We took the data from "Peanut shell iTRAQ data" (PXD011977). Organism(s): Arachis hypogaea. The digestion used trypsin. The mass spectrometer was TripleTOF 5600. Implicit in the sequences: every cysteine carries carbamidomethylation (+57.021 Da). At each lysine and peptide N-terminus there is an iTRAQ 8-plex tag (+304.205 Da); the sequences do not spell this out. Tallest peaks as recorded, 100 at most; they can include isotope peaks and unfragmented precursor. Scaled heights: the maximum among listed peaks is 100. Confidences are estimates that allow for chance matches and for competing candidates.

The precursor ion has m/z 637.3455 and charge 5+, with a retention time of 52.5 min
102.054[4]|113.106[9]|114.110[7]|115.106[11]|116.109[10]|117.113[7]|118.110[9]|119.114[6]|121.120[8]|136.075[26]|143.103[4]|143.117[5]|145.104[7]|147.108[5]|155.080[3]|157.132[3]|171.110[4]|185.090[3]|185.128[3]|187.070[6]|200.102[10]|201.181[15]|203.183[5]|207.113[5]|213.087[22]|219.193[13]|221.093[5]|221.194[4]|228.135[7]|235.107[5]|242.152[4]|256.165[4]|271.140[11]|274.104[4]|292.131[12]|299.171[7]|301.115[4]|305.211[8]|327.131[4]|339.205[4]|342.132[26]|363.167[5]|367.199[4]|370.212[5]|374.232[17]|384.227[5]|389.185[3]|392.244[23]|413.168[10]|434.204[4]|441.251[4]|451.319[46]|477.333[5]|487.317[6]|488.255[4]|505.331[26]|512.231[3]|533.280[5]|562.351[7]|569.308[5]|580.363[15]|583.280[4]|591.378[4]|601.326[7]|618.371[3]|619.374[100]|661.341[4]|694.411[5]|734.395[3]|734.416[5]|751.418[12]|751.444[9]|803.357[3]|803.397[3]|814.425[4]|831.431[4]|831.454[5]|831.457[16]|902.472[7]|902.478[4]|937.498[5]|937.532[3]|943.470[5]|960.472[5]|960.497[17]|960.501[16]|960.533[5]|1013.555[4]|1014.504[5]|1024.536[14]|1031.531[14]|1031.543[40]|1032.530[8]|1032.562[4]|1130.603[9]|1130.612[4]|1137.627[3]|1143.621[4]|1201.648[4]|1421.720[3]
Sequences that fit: {"SINPDEAVAYGAAVQAAILSGEGNEK": "highly likely, 90%", "SINPDEAVAYGAAVQAAILSGEGDQK": "less likely, 5%"}
The fragments do not clearly separate these candidates.
Mods: only the fixed ones; Elemental formula: C124[13C]14H224N36[15N]2O47; Matched intensity: 69%; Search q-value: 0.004; Measured neutral mass: 3181.691 Da
What each peak is (first sequence): 451.319 is y1, 580.363 is y2, 694.411 is y3, 751.418 is y4, 937.498 is y6, 1024.536 is y7, 1137.627 is y8, 569.308 is y8(2+), 392.244 is b1, 505.331 is b2, 619.374 is b3, 831.454 is b5, 960.497 is b6, 1031.531 is b7, 1130.603 is b8, 1201.648 is b9, 1421.720 is b11, 562.351 is y2-18, 734.395 is y4-17, 487.317 is b2-18, 814.425 is b5-17, 943.470 is b6-17, 1014.504 is b7-17, 477.333 is a2, 591.378 is a3, 157.132 is internal-AI-28, 185.128 is internal-AI, 187.070 is internal-GE, 200.102 is internal-QA, 207.113 is internal-AY-28, 213.087 is internal-PD, 221.093 is internal-YG, 228.135 is internal-IN, 235.107 is internal-AY, 242.152 is internal-AVA, 256.165 is internal-AAI, 271.140 is internal-QAA, 274.104 is internal-SGE, 292.131 is internal-AYG, 299.171 is internal-AVQ, 301.115 is internal-EGN, 327.131 is internal-NPD, 342.132 is internal-PDE, 363.167 is internal-AYGA, 370.212 is internal-AAVQ, 384.227 is internal-QAAI, 413.168 is internal-PDEA, 136.075 is immonium Y, 305.211 is intact tag, 113.106 is reporter ion, 114.110 is reporter ion, 115.106 is reporter ion, 116.109 is reporter ion, 117.113 is reporter ion, 118.110 is reporter ion, 119.114 is reporter ion, 121.120 is reporter ion, 1032.530 is b7 13C